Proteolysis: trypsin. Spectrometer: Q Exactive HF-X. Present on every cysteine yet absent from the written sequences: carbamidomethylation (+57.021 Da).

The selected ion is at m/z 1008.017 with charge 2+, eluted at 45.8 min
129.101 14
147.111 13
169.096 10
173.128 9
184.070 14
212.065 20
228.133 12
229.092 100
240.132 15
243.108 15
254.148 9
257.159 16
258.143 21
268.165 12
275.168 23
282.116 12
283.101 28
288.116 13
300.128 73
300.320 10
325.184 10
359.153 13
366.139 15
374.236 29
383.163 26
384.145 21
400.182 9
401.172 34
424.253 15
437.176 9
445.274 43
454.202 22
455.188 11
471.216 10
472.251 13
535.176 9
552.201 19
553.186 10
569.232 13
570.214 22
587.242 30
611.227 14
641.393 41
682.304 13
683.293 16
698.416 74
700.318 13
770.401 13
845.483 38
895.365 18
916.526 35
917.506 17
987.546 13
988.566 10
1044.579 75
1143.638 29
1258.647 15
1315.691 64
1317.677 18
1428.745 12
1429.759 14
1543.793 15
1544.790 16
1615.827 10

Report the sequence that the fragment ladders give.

Charge 2+ and m/z 1008.017 put the neutral mass of the precursor at 2014.019 Da.

With water plus a proton (19.018) as the starting point, the y ladder from the C-terminus reads:
y1 147.111: +128.093 = K
y2 275.168: +128.057 = Q
y3 374.236: +99.068 = V
y4 445.274: +71.038 = A
y6 641.393: +196.119 = a mass that would fit P + V
y7 698.416: +57.023 = G
y8 845.483: +147.067 = F
y9 916.526: +71.043 = A
y10 987.546: +71.020 = A
y11 1044.579: +57.033 = G
y12 1143.638: +99.059 = V
y13 1258.647: +115.009 = D
y(n) 1543.793: +285.146 = a mass that would fit E + R, or V + W
What remains between the final y ion and the whole peptide (MH+)? 471.23 = a stretch of undetermined residues

b-ion series, N-terminus onward, starting at 1.007 (a proton):
b2 229.092: +228.085 = a mass that would fit M + P, or N + N
b3 300.128: +71.036 = A
b4 401.172: +101.044 = T
b(n) 587.242: +186.070 = a mass that would fit W, or A + D, or E + G
b(n) 700.318: +113.076 = L/I

The complement of y 1543.793 lies 71.07 from b 401.172: A
The complement of y 1543.793 lies 115.00 from b 587.242: D
The complement of y 1258.647 lies 57.07 from b 700.318: G

Combined: (228.085 Da)ATADLGDVGAAFG(196.119 Da)AVQK. These steps give only the mass of each gap. Leu and Ile weigh the same, so both are written L.

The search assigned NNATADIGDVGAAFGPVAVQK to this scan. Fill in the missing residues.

228.085 Da is NN, whose residues add up to 228.086.
196.119 Da is PV, whose residues add up to 196.121.
The peptide's calculated mass is 2014.012 Da.

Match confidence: confident, 99%
Fragment assignments: y1-H2O 129.101, y1 147.111, b2-NH3 212.065, internal VQ 228.133, b2 229.092, internal GPV 254.148, y2-H2O 257.159, y2-NH3 258.143, internal PVA 268.165, y2 275.168, b3-H2O 282.116, b3-NH3 283.101, internal TAD 288.116, b3 300.128, internal GPVA 325.184, internal ATAD 359.153, y3 374.236, b4-H2O 383.163, b4-NH3 384.145, b4 401.172, y4 445.274, b5-H2O 454.202, b5-NH3 455.188, b6-H2O 569.232, b6-NH3 570.214, b6 587.242, y6 641.393, b7-H2O 682.304, b7-NH3 683.293, y7 698.416, b7 700.318, y8 845.483, y9 916.526, y10 987.546, y11 1044.579, y12 1143.638, y13 1258.647, y14 1315.691, y16 1543.793, y16+i 1544.790